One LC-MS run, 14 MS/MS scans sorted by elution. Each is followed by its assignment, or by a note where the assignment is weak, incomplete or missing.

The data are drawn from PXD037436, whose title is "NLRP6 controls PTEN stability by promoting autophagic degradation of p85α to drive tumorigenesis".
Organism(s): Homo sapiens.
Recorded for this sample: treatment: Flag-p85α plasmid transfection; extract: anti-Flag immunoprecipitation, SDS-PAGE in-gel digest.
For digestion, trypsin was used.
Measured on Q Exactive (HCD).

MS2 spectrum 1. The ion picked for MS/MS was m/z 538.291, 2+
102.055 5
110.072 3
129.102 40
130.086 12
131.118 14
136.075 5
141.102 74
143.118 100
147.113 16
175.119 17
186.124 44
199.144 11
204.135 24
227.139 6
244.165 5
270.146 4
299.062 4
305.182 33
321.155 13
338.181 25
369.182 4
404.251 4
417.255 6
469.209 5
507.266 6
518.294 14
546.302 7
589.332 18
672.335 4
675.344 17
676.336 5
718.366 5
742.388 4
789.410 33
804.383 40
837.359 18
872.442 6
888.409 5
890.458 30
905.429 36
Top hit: (cam)-KTAEAGGVTGK (prob. 0.90)
Elemental formula: C44H78N14O17 | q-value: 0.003 | Organism: Homo sapiens
What each peak is:
102.055  E immonium
129.102  y1-H2O
130.086  y1-NH3
147.113  y1
186.124  b1
204.135  y2
270.146  b2-NH3
305.182  y3
404.251  y4
518.294  y6
589.332  y7
672.335  b7
789.410  y9
872.442  b9
890.458  y10

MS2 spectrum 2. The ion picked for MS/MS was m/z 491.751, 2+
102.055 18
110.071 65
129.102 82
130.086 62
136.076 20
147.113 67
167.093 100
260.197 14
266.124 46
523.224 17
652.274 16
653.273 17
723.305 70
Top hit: (cam)-HAAADEALK (prob. 0.70)
What each peak is:
102.055  E immonium
110.071  H immonium
129.102  y1-H2O
130.086  y1-NH3
147.113  y1
167.093  a1
260.197  y2
266.124  b2
523.224  b5
652.274  b6
723.305  b7

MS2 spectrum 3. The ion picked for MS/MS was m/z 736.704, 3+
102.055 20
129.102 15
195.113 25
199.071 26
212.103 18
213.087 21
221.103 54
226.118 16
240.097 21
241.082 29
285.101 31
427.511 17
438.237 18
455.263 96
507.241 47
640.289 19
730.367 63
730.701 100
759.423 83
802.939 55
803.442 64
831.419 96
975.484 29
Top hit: QEESESPVERPLKENPPNK as its M+1 isotope (prob. 0.60)
What each peak is:
102.055  E immonium
129.102  y1-H2O
195.113  int. PP
212.103  int. NP
240.097  b2-H2O
241.082  b2-NH3
438.237  y4-NH3
455.263  y4
730.367  precursor-H2O+++
730.701  precursor-NH3+++
759.423  y13++
802.939  y14++
803.442  y14++ iso1
975.484  y17++

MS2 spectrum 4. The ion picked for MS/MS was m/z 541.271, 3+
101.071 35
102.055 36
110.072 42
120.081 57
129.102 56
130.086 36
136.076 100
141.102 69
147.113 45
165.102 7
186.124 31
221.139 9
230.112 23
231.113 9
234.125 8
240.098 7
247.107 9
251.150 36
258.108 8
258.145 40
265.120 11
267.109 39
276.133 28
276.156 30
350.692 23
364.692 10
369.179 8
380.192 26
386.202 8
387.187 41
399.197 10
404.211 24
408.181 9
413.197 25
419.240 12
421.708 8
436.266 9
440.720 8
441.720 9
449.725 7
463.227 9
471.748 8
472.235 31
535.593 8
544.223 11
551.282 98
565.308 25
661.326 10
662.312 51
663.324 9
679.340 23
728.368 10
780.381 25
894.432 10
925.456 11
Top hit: (cam)-KLHEYNTQFQEK (prob. 0.90)
Elemental formula: C72H108N20O23 | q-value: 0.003 | Organism: Homo sapiens
What each peak is:
101.071  Q immonium
102.055  E immonium
110.072  H immonium
120.081  F immonium
129.102  y1-H2O
130.086  y1-NH3
136.076  Y immonium
141.102  b2-H2O++
147.113  y1
186.124  b1
230.112  int. TQ
240.098  int. QE-H2O
251.150  int. LH
258.108  int. QE
258.145  y2-H2O
267.109  int. HE
276.133  int. QF
276.156  y2
364.692  b5++
380.192  int. LHE
386.202  y3-H2O
387.187  y3-NH3
404.211  y3
413.197  b6-NH3++
419.240  b3-NH3
421.708  b6++
436.266  b3
463.227  b7-H2O++
472.235  b7++
535.593  precursor-NH3+++
551.282  y4
565.308  b4
661.326  y5-H2O
679.340  y5
728.368  b5
780.381  y6
894.432  y7
925.456  b7-H2O

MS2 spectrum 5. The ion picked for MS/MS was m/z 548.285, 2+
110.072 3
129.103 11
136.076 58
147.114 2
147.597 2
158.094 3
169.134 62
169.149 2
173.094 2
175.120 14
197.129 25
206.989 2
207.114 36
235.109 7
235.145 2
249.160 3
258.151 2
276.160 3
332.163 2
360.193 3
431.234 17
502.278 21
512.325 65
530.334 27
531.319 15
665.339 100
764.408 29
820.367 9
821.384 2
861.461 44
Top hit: AYPVYAQQR (prob. 0.99)
Elemental formula: C50H74N14O14 | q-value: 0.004 | Organism: Homo sapiens
What each peak is:
136.076  Y immonium
158.094  y1-NH3
169.134  int. PV-CO
175.120  y1
197.129  int. PV
207.114  a2
235.109  b2
332.163  b3
360.193  int. YPV
431.234  b4
502.278  y4
665.339  b6
764.408  y6
861.461  y7

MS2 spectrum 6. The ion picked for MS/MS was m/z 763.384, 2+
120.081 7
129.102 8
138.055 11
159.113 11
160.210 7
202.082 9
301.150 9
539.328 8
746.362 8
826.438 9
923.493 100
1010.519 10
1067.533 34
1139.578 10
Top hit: SVNSAGSPESAPLGPR (prob. 0.90)
Elemental formula: C63H104N20O24 | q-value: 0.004 | Organism: Homo sapiens
What each peak is:
159.113  a2
202.082  int. NS
301.150  b3
539.328  y5
826.438  y8
923.493  y9
1010.519  y10
1067.533  y11

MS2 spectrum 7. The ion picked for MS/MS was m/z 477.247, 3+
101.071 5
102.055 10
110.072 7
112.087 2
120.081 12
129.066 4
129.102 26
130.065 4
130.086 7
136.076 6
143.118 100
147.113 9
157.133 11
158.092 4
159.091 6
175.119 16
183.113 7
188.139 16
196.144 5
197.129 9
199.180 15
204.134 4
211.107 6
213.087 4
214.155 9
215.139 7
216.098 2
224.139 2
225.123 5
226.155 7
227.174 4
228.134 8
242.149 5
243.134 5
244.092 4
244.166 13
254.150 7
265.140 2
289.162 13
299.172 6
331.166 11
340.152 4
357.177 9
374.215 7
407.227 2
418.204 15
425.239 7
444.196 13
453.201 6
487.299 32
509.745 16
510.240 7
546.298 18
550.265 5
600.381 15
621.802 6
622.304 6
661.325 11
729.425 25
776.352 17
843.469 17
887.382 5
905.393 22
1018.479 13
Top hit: (cam)-LQLLEDDKENR (prob. 0.60)
What each peak is:
101.071  Q immonium
102.055  E immonium
112.087  R-NH3 immonium
143.118  a1
158.092  y1-NH3
175.119  y1
199.180  int. LL-CO
214.155  int. QL-CO
215.139  int. LE-CO
216.098  int. EN-CO
225.123  int. LE-H2O
227.174  int. LL
242.149  int. QL
243.134  int. LE
244.092  int. EN
265.140  y4-NH3++
289.162  y2
299.172  b2
331.166  y5++
418.204  y3
444.196  y7-H2O++
453.201  y7++
509.745  y8++
546.298  y4
621.802  y10-NH3++
622.304  y10-NH3++ iso1
661.325  y5
776.352  y6
887.382  y7-H2O
905.393  y7
1018.479  y8

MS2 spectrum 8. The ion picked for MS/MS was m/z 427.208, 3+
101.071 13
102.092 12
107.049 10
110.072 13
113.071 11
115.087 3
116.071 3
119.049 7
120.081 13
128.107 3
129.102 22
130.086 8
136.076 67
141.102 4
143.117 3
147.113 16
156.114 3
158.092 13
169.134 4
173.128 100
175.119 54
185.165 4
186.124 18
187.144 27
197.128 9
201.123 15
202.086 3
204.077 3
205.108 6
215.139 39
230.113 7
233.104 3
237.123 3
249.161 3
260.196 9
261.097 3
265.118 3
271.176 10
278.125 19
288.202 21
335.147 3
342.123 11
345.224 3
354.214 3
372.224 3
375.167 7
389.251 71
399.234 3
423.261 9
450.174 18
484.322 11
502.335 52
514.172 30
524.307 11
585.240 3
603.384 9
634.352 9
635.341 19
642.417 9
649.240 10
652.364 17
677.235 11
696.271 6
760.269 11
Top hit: (cam)-M(ox)HGDYTLTLR (prob. 0.70)
What each peak is:
110.072  H immonium
136.076  Y immonium
158.092  y1-NH3
175.119  y1
186.124  y3-H2O++
187.144  int. TL-CO
197.128  int. TL-H2O
215.139  int. TL
237.123  int. YT-CO
265.118  int. YT
271.176  y2-NH3
278.125  b2-CH4SO
288.202  y2
335.147  b3-CH4SO
342.123  b2
372.224  y3-NH3
389.251  y3
450.174  b4-CH4SO
484.322  y4-H2O
502.335  y4
514.172  b4
603.384  y5
649.240  a5
677.235  b5
760.269  b6-H2O

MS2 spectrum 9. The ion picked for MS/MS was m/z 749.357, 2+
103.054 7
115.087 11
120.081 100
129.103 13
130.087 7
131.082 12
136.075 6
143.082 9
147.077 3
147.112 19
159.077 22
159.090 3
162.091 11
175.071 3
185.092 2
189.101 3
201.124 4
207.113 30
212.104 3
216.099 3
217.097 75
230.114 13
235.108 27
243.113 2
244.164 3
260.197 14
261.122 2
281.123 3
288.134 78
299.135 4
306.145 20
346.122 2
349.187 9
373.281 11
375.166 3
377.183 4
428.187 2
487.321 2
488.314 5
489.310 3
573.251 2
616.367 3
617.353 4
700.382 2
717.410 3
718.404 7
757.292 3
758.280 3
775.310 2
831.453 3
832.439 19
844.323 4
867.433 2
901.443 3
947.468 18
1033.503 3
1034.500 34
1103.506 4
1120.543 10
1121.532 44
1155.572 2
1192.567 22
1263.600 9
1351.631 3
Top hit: FSAASSDNTEN(deam)LIK (prob. 0.60) / FSAASSDN(deam)TENLIK (prob. 0.35)
The doubt is over which residue is modified.
Organism: Homo sapiens
What each peak is, taking the likeliest candidate:
115.087  int. AA-CO
120.081  F immonium
129.103  y1-H2O
130.087  y1-NH3
131.082  int. SA-CO
143.082  int. AA
147.077  int. SS-CO
147.112  y1
159.077  int. SA
175.071  int. SS
207.113  a2
212.104  int. SAA-H2O
216.099  int. NT
217.097  b2-H2O
230.114  int. SAA
235.108  b2
260.197  y2
288.134  b3-H2O
306.145  b3
346.122  int. TEN(deam)
349.187  a4
373.281  y3
377.183  b4
488.314  y4
617.353  y5
700.382  y6-H2O
718.404  y6
832.439  y7
947.468  y8
1034.500  y9
1121.532  y10
1192.567  y11
1263.600  y12

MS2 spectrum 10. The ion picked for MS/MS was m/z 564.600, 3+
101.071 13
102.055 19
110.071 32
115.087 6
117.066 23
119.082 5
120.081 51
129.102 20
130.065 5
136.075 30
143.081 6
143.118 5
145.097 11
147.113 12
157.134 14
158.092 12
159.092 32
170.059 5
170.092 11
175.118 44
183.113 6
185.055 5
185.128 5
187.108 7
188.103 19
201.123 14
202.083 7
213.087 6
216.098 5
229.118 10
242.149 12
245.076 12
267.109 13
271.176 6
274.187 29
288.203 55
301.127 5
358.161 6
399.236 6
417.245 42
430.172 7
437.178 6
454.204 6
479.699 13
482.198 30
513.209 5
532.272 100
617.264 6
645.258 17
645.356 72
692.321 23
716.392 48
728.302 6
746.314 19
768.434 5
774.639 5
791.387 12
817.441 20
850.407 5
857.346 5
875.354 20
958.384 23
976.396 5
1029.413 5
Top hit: (cam)-SAEHYTETALDEIR (prob. 0.70)
What each peak is:
102.055  E immonium
110.071  H immonium
117.066  a1
136.075  Y immonium
157.134  int. AL-CO
158.092  y1-NH3
175.118  y1
185.128  int. AL
188.103  a2
201.123  int. LD-CO
216.098  b2
229.118  int. LD
245.076  int. DE
267.109  int. EH
271.176  y2-NH3
288.203  y2
301.127  int. HY
358.161  int. LDE
399.236  y3-H2O
417.245  y3
430.172  int. EHY
454.204  a4
479.699  b8-H2O++
482.198  b4
532.272  y4
617.264  a5
645.258  b5
645.356  y5
716.392  y6
728.302  b6-H2O
746.314  b6
817.441  y7
857.346  b7-H2O
875.354  b7
958.384  b8-H2O
976.396  b8

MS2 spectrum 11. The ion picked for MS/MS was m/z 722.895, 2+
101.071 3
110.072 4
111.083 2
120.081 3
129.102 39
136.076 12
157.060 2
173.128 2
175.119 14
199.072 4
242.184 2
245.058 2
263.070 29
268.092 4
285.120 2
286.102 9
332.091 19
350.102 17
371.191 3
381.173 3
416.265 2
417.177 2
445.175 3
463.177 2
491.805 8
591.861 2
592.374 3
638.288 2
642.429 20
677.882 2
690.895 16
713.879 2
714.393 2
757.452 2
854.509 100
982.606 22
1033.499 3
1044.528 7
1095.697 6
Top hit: M(ox)N(deam)SIKPDLIQLR (prob. 0.99)
Elemental formula: C62H109N17O20S | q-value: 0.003
What each peak is:
101.071  Q immonium
175.119  y1
199.072  b2-CH4SO
242.184  int. IK
245.058  b2-H2O
263.070  b2
286.102  b3-CH4SO
332.091  b3-H2O
350.102  b3
416.265  y3
445.175  b4-H2O
491.805  y8++
591.861  y10++
642.429  y5
690.895  precursor-CH4SO++
713.879  precursor-H2O++
714.393  precursor-NH3++
757.452  y6
854.509  y7
982.606  y8
1095.697  y9

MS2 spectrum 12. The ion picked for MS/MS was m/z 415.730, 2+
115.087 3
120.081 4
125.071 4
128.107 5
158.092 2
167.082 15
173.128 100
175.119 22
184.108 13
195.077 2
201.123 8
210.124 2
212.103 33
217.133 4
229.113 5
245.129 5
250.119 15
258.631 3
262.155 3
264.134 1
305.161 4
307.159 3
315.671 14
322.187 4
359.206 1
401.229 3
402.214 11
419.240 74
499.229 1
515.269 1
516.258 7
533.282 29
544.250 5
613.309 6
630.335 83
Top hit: SLPNPFR (prob. 0.99)
Elemental formula: C38H59N11O10 | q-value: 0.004 | Organism: Homo sapiens
What each peak is:
120.081  F immonium
158.092  y1-NH3
173.128  a2
175.119  y1
184.108  int. PN-CO
201.123  b2
212.103  int. PN
217.133  int. PF-CO
245.129  int. PF
258.631  y4-NH3++
305.161  y2-NH3
307.159  y5-NH3++
315.671  y5++
322.187  y2
401.229  y3-H2O
402.214  y3-NH3
419.240  y3
515.269  y4-H2O
516.258  y4-NH3
533.282  y4
613.309  y5-NH3
630.335  y5

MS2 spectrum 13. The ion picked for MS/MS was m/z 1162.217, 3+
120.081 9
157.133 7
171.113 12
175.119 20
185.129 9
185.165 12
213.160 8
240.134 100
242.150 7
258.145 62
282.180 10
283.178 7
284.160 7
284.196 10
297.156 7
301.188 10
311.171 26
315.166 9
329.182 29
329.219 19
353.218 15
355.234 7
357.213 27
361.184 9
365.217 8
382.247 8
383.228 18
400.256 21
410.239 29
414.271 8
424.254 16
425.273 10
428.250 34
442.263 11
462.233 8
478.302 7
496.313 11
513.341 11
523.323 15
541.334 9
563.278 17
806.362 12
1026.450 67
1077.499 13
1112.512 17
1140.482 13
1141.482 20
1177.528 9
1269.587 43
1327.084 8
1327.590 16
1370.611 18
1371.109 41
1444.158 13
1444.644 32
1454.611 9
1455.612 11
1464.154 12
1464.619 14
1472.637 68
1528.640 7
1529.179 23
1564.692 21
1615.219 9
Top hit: GSLVALGFSDGQEARPEEIGW(diox)LNGYNETTGER (prob. 0.85)
Elemental formula: C149H226N42O55 | Organism: Homo sapiens
What each peak is:
120.081  F immonium
157.133  int. AL-CO
171.113  int. VA
175.119  y1
185.129  int. AL
185.165  int. LV-CO
213.160  int. LV
240.134  b3-H2O
242.150  int. ALG
258.145  b3
284.196  int. LVA
329.219  a4
357.213  b4
361.184  y3
400.256  a5
410.239  b5-H2O
428.250  b5
462.233  y4
513.341  a6
523.323  b6-H2O
541.334  b6
563.278  y5
806.362  y7
1026.450  y9
1112.512  y19++
1140.482  y10
1269.587  y22++
1327.084  y23++
1327.590  y23++ iso1
1370.611  y24++
1371.109  y24++ iso1
1444.158  y25++
1454.611  y12-NH3
1455.612  y12-NH3 iso1
1464.154  y26-NH3++
1472.637  y26++
1528.640  y13
1529.179  y27++
1564.692  y28++

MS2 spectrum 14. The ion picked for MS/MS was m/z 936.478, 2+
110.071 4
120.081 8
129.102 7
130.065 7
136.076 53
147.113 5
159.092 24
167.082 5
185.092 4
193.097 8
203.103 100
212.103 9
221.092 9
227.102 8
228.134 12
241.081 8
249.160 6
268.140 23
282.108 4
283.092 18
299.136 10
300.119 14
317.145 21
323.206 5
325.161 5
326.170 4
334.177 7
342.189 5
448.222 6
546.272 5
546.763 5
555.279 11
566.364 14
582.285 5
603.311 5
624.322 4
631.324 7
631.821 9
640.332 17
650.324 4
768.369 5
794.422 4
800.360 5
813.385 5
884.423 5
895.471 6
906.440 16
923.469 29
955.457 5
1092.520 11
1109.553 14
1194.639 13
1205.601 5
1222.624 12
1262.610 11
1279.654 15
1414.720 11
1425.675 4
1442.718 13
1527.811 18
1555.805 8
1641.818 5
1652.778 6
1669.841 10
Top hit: KGMVFSINLGFSDLTN(deam)K (prob. 0.35)
What each peak is:
120.081  F immonium
129.102  y1-H2O
147.113  y1
546.272  b5-NH3
546.763  y10-NH3++
555.279  y10++
603.311  y11-NH3++
1092.520  y10-NH3
1109.553  y10
1194.639  b11
1205.601  y11-NH3
1222.624  y11
1555.805  y14